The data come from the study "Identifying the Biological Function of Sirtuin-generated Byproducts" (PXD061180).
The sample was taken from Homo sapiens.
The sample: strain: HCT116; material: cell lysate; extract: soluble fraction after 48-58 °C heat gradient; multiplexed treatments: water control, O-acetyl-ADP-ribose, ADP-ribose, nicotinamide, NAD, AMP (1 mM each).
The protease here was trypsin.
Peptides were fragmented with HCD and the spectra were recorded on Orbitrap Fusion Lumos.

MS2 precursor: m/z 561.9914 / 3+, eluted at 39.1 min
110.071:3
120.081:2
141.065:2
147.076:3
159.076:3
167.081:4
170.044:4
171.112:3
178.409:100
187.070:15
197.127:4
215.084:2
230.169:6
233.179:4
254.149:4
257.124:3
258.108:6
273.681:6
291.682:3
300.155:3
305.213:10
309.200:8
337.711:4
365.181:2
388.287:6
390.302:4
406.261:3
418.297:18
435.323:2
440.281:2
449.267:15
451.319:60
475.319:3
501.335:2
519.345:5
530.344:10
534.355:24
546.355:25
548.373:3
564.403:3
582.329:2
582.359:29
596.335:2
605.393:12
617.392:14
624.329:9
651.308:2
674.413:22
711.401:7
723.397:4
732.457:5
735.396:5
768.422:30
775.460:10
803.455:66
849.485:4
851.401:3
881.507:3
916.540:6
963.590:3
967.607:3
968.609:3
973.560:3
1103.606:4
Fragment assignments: 451.319 y1+, 582.359 y2+, 291.682 y2++, 711.401 y3+, 768.422 y4+, 881.507 y5+, 418.297 b1+, 546.355 b2+, 617.392 b3+, 674.413 b4+, 803.455 b5+, 916.540 b6+, 973.560 b7+, 390.302 a1+, 775.460 a5+, 159.076 int(GE-CO), 171.112 int(IG), 187.070 int(GE), 257.124 int(QAG), 258.108 int(AGE), 300.155 int(GEI), 305.213 tag ion
Interpretation: (tmtpro)-IQAGEIGEMK(tmtpro) (almost certain)
PTMs: a TMTpro tag on the N-terminus and a TMTpro tag on K10 | Mass error: +0.1 ppm | Bonds covered: 9 of 9 | From protein: Y-box-binding protein 3 (YBX3, P16989) | Position in protein: 259-268 | Protein's organism: Homo sapiens